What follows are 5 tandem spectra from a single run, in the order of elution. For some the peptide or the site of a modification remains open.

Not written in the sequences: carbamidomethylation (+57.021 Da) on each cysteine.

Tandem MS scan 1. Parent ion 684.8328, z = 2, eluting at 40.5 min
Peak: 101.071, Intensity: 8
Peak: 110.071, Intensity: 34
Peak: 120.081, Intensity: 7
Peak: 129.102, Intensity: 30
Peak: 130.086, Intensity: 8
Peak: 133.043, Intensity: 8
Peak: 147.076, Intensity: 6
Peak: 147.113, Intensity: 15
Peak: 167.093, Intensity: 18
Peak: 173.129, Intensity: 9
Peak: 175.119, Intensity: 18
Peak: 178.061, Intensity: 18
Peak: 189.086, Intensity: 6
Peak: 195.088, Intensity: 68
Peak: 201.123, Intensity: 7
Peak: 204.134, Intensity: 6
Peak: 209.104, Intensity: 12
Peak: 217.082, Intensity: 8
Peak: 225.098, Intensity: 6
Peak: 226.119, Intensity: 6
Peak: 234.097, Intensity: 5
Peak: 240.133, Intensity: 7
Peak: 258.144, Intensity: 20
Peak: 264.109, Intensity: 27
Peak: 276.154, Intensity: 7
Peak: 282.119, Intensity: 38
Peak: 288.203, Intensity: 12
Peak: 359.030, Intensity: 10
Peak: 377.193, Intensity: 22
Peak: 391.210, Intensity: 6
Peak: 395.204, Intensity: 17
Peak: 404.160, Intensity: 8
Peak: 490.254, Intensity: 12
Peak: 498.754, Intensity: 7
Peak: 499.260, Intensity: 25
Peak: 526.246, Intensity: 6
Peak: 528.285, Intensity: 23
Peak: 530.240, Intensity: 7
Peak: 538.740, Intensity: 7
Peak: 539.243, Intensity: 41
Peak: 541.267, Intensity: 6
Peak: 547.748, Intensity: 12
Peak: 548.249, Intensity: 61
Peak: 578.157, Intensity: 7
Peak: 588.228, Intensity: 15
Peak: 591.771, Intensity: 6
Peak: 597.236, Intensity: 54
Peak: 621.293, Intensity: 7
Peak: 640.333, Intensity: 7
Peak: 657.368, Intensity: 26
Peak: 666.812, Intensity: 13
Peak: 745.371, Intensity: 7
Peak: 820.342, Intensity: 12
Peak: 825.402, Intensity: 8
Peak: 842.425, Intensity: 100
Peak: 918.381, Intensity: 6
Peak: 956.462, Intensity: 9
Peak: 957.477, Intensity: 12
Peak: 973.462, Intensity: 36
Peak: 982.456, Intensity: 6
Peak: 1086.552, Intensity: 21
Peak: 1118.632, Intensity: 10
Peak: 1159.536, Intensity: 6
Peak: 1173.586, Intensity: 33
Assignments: y7 at 842.425 | b2 at 195.088 | b3 at 282.119 | y8 at 973.462 | immonium H at 110.071 | y10 at 1173.586 | b3-H2O at 264.109 | b4-H2O at 377.193 | y9 at 1086.552 | y1 at 175.119 | a2 at 167.093 | b4 at 395.204 | int SI-CO at 173.129 | y7-NH3 at 825.402 | y6 at 745.371 | int SI at 201.123 | int HS at 225.098 | b5 at 526.246 | int PGHV at 391.210
Candidates:
1. GHSIMPGHVNYR at M+1 | 0.99
Theoretical neutral mass: 1366.6564 Da
Intensity explained: 44%
Backbone bonds with an ion: 6 of 11
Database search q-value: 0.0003
Source protein: S-methyl-5'-thioadenosine phosphorylase (DPMN_177106, A0A9D4IHI9)
Neutral mass: 1367.651 Da (M+1 peak)

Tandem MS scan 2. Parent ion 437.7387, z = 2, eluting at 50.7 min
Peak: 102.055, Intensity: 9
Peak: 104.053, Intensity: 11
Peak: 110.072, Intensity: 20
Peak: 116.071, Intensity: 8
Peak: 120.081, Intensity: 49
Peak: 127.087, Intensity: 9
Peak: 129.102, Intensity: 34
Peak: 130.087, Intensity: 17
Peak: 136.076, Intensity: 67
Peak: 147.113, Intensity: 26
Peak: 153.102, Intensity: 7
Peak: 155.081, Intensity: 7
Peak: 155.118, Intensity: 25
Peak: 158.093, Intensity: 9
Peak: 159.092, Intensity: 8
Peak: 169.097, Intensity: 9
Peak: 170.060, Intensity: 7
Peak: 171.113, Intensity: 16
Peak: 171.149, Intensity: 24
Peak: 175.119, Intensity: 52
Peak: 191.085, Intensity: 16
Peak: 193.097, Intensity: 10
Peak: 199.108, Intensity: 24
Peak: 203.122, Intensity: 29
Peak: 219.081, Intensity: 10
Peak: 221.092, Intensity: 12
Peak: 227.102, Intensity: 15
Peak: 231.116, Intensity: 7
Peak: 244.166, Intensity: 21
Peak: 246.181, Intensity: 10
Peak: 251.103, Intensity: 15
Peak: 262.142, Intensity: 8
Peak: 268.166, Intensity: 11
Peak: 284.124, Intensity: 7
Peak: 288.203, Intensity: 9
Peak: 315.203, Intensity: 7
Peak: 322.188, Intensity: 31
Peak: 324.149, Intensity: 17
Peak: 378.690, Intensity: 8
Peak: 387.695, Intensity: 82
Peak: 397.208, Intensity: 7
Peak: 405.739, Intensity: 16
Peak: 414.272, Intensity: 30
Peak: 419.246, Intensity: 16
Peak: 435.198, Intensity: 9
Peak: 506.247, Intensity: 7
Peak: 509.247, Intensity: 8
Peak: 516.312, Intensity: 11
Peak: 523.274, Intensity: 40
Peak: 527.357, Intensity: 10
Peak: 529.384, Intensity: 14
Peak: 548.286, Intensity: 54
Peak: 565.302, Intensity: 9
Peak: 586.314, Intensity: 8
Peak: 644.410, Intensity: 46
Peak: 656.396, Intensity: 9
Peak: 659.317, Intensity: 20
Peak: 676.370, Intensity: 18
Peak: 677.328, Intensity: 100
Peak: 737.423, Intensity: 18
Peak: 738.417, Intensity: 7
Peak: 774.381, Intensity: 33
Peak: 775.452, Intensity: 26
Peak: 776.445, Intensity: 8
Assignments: y1-H2O at 129.102 | y4 at 414.272 | y1 at 147.113 | y1-NH3 at 130.087 | a2 at 191.085 | parent-CH4SO²⁺ at 405.739 | immonium M at 104.053 | b2 at 219.081 | y5 at 527.357 | y2 at 246.181 | b6-CH4SO at 565.302 | immonium E at 102.055 | y6 at 656.396 | b4-CH4SO at 397.208 | b3-CH4SO at 284.124 | b2-CH4SO at 155.081
Candidates:
1. M[Oxidation]AEIPAVK | 0.75
2. MSEIVAPK | 0.10
Neutral mass: 873.463 Da

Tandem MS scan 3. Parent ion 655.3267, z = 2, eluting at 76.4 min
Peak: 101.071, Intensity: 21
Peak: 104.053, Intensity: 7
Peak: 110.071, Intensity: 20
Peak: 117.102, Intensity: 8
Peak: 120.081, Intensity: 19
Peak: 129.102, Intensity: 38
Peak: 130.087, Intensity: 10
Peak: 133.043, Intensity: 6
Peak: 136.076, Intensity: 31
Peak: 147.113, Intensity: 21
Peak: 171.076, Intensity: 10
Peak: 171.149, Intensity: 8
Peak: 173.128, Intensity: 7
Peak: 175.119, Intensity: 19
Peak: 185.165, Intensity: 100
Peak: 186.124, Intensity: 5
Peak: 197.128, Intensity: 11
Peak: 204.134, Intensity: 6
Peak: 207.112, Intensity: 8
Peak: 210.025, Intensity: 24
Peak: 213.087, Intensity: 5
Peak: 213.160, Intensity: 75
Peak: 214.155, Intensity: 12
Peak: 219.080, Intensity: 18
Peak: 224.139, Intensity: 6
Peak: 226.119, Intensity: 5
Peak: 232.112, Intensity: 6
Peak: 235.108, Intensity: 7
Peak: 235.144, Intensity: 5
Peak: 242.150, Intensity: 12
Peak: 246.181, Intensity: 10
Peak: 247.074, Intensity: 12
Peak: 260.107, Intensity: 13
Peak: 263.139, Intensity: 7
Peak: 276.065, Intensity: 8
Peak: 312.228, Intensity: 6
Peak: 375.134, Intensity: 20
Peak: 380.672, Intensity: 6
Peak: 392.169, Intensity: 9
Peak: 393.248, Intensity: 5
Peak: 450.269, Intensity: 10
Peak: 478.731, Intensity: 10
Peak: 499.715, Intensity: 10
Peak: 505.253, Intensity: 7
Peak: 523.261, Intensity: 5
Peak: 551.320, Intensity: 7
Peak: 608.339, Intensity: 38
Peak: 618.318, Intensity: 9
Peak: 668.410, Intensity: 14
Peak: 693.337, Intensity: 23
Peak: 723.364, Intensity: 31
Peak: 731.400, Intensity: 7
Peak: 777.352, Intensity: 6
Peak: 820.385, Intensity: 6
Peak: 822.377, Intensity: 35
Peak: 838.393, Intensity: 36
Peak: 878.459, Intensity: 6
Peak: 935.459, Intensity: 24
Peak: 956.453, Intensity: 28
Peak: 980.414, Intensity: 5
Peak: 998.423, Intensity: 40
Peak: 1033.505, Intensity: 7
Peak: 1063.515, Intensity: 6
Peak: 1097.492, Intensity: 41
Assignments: a2 at 185.165 | b2 at 213.160 | y10 at 1097.492 | y9 at 998.423 | y1-H2O at 129.102 | y6 at 608.339 | y8 at 838.393 | y7 at 723.364 | y1 at 147.113 | int VCD at 375.134 | immonium F at 120.081 | int VC at 260.107 | y1-NH3 at 130.087 | y9²⁺ at 499.715 | y4 at 450.269 | y2 at 246.181 | int CD at 276.065 | y5 at 551.320 | y8-H2O at 820.385 | immonium C(cam) at 133.043 | b3 at 312.228 | int VC-CO at 232.112 | y3 at 393.248 | y9-H2O at 980.414
Candidates:
1. VIVCDN[Deamidated]GTGFVK | 0.99
Theoretical neutral mass: 1308.6384 Da
Intensity explained: 54%
Backbone bonds with an ion: 10 of 11
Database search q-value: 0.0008
Source protein: Actin-related protein 2 (DPMN_071390, A0A9D3Z2V3)
Neutral mass: 1308.639 Da

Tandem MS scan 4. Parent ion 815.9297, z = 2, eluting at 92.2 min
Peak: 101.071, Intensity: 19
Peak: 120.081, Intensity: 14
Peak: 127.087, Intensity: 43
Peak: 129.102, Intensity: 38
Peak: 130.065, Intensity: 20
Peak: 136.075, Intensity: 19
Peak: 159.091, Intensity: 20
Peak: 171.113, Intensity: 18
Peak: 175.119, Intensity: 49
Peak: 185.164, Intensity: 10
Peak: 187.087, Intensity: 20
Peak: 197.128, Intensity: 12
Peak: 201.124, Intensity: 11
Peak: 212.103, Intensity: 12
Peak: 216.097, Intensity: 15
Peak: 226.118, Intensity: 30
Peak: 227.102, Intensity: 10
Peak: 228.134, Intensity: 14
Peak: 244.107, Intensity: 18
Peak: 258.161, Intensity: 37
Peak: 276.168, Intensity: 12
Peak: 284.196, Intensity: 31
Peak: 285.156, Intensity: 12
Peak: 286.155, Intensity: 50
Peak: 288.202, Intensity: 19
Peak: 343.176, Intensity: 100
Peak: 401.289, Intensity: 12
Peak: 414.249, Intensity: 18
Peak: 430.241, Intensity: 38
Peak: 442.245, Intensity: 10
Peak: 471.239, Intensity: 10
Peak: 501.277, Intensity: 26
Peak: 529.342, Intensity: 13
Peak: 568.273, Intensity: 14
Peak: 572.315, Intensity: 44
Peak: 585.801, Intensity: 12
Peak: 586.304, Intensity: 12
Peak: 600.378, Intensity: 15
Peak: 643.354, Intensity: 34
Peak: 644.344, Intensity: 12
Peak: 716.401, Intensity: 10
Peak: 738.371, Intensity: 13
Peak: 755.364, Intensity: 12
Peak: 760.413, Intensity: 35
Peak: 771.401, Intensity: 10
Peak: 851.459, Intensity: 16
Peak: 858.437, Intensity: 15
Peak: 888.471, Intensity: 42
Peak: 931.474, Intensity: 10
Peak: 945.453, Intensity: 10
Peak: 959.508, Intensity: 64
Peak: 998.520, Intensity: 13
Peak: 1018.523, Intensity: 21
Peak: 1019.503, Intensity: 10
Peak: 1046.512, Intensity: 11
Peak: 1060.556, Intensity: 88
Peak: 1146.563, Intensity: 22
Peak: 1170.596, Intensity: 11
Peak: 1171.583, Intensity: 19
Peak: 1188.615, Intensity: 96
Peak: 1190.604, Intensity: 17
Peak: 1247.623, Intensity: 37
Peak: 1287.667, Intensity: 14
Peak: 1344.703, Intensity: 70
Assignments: b3 at 343.176 | y10 at 1188.615 | y9 at 1060.556 | y12 at 1344.703 | y8 at 959.508 | b2 at 286.155 | y1 at 175.119 | y7 at 888.471 | a2 at 258.161 | y6 at 760.413 | immonium W at 159.091 | y10-NH3 at 1171.583 | y2 at 288.202 | immonium Q at 101.071 | int WG at 244.107 | a4 at 414.249 | y5 at 600.378 | int VQ at 228.134 | y4 at 529.342 | int GVQ at 285.156 | y3 at 401.289 | y10-H2O²⁺ isotope at 586.304 | y10-H2O²⁺ at 585.801 | y11²⁺ at 644.344 | y10-H2O at 1170.596 | b4 at 442.245
Candidates:
1. VWGVQTAQCAQIIR at M+1 | 0.99
Theoretical neutral mass: 1628.8457 Da
Intensity explained: 55%
Backbone bonds with an ion: 12 of 13
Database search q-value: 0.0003
Source protein: Pre-mRNA-processing factor 19 (DPMN_011832, A0A9D4N2C9)
Neutral mass: 1629.845 Da (M+1 peak)

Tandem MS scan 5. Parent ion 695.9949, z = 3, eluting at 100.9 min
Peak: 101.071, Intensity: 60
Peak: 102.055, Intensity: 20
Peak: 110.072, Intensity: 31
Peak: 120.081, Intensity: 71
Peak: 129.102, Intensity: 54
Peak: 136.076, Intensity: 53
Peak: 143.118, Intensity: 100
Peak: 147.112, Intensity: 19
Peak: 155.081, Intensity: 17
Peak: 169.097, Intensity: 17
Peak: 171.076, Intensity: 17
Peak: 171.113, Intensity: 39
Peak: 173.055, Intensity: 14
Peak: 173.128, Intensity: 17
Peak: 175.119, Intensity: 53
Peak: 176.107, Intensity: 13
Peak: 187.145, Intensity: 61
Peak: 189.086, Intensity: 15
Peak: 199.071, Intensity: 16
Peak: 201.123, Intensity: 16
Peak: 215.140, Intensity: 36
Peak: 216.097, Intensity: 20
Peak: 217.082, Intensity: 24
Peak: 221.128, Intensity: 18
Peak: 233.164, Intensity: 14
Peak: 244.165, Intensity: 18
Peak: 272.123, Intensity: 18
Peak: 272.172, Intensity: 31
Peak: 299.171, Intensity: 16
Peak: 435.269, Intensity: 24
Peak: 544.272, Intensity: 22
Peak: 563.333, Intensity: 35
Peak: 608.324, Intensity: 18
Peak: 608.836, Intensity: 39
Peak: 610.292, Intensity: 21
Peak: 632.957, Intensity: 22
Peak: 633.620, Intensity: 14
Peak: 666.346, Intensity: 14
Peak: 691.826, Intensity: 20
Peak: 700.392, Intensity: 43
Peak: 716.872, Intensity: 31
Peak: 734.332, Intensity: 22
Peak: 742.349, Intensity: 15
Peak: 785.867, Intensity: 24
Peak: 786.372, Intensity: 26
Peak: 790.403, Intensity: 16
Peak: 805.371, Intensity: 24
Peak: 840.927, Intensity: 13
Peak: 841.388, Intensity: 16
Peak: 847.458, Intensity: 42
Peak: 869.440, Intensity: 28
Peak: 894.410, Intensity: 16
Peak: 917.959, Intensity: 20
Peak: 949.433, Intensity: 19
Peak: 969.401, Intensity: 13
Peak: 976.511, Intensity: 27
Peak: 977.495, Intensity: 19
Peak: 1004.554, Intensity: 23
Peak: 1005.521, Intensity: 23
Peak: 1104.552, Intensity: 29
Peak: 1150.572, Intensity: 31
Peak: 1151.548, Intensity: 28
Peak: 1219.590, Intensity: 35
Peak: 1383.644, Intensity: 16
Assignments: a2 at 143.118 | immonium F at 120.081 | immonium Q at 101.071 | y1 at 175.119 | immonium Y at 136.076 | y5 at 700.392 | y6 at 847.458 | b2 at 171.113 | y9 at 1219.590 | y4 at 563.333 | immonium H at 110.072 | y8 at 1104.552 | y7 at 976.511 | y12²⁺ isotope at 786.372 | int SE at 217.082 | y3 at 435.269 | y12²⁺ at 785.867 | y8-NH3²⁺ at 544.272 | y9²⁺ at 610.292 | immonium E at 102.055 | int QS at 216.097 | y10²⁺ at 691.826 | y15-NH3²⁺ at 949.433 | int ST-H2O at 171.076 | int SE-H2O at 199.071 | b3 at 299.171 | y13-H2O²⁺ at 841.388 | y11²⁺ at 742.349 | int ST at 189.086
Candidates:
1. GLQSESTYDQEFHQFLR at M+1 | 0.99
Theoretical neutral mass: 2083.9599 Da
Intensity explained: 54%
Backbone bonds with an ion: 13 of 16
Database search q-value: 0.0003
Neutral mass: 2084.963 Da (M+1 peak)

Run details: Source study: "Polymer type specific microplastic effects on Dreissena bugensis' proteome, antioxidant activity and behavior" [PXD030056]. Sample origin: Dreissena rostriformis bugensis. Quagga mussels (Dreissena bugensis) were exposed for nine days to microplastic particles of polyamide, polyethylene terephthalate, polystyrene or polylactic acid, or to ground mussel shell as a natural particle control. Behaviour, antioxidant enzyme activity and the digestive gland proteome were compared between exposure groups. Sample details: material: digestive gland. Proteolytic enzyme: trypsin. MS/MS acquired on Q Exactive HF-X.